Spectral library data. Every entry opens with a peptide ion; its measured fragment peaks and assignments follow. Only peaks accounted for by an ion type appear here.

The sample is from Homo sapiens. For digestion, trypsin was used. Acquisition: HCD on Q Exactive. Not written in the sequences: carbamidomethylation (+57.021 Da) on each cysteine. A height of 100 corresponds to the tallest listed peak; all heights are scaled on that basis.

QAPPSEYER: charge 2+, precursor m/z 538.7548
158.092 7 y1-NH3
172.108 18 a2
175.119 66 y1
182.092 26 b2-H2O
200.103 11 b2
217.082 7 int SE
280.129 8 b3-NH3
390.679 28 y6++
439.206 100 y7++
467.225 8 y3
529.750 9 parent-H2O++
596.268 5 y4
683.297 21 y5
780.351 76 y6
860.379 5 y7-NH3
877.403 88 y7
Confidence: 0.99